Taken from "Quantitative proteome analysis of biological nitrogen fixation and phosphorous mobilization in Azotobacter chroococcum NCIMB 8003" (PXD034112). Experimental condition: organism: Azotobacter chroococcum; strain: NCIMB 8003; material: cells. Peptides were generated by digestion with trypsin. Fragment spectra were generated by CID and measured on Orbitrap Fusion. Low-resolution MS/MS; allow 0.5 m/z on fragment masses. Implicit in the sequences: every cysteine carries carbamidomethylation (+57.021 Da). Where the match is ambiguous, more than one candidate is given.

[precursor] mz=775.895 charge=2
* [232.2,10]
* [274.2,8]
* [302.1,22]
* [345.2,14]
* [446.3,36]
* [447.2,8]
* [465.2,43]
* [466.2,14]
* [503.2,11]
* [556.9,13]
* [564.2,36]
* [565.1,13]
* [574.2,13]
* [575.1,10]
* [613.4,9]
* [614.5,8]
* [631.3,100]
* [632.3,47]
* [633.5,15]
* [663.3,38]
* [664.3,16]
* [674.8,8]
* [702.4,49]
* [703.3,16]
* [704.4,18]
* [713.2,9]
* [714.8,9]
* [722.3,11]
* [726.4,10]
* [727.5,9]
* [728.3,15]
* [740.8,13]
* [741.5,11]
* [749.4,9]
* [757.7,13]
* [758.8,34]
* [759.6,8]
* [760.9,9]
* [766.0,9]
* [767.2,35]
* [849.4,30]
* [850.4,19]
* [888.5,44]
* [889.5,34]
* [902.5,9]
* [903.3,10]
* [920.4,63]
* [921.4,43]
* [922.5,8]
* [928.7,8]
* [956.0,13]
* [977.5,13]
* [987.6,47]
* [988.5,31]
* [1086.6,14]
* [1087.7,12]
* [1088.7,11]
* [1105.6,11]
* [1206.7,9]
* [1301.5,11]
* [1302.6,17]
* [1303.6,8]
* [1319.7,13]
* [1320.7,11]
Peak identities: y2+ +GR (232.2) | y3+ +L (345.2) | y4+ +T (446.3) | y5+ +Q (574.2) | y6+ +G (631.3) | y7+ +A (702.4) | y9+ +DA (888.5) | y10+ +V (987.6) | y11+ +V (1086.6) | b2+ +DW (302.1) | b3+ +Y (465.2) | b4+ +V (564.2) | b5+ +V (663.3) | b7+ +DA (849.4) | b8+ +A (920.4) | b9+ +G (977.5) | b10+ +Q (1105.6) | b12+ +TL (1319.7) | y6-H2O+ (613.4) | b8-H2O+ (902.5) | b12-H2O+ (1301.5) | b12-NH3+ (1302.6) | a2+ (274.2) | precursor-H2O++ (767.2) | b3+ 13C (466.2) | b4+ 13C (565.1) | y6+ 13C (632.3) | b5+ 13C (664.3) | y7+ 13C (703.3) | b7+ 13C (850.4) | b8+ 13C (921.4) | y10+ 13C (988.5) | b12-NH3+ 13C (1303.6) | b12+ 13C (1320.7)
Call: DWYVVDAAGQTLGR, probability 99%
Molecular formula: C69H103N19O22
Measured neutral mass: 1549.775 Da